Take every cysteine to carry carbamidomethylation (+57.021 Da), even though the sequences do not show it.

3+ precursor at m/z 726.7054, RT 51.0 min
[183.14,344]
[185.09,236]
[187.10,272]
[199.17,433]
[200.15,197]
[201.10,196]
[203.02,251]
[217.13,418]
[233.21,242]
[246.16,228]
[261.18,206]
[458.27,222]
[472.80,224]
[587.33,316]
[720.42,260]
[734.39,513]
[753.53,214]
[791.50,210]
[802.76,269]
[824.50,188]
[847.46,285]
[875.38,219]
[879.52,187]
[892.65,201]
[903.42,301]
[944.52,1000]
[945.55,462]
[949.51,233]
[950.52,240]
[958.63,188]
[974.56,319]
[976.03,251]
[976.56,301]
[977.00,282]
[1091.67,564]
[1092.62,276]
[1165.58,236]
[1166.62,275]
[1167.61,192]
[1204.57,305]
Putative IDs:
#1 MIATATEGGAALFPIFYYNK	very likely
Mods: none; Formula: C103H152N22O28S; Calculated monoisotopic mass: 2177.0867 Da; Share of listed intensity explained: 48%; Cleavages seen: 8 of 19; Source protein: Aspartate--tRNA(Asp/Asn) ligase (aspS, A9A1D2); Residues: 172-191; Organism: Nitrosopumilus maritimus; Observed mass: 2177.094 Da; Order not shown by the fragments: M1-A10, N19-K20
Peak annotations: 217.13 [a2], 261.18 [y2], 472.80 [y7 2+], 587.33 [y4], 734.39 [y5], 847.46 [y6], 903.42 [b10], 944.52 [y7], 945.55 [y7 M+1], 950.52 [b18-H2O 2+], 958.63 [y18-H2O 2+], 974.56 [b11], 1091.67 [y8], 1092.62 [y8 M+1], 1204.57 [y9]

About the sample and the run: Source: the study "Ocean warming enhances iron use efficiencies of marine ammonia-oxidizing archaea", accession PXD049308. In terms of species, the sample is from Nitrosopumilus maritimus SCM1. Recorded for this sample: strain: SCM1; material: whole cells; medium: trace metal clean medium with 1 mM ammonia. The protease used was trypsin. The mass spectrometer used for acquisition was Orbitrap Fusion. Fragment tolerance: 0.5 m/z.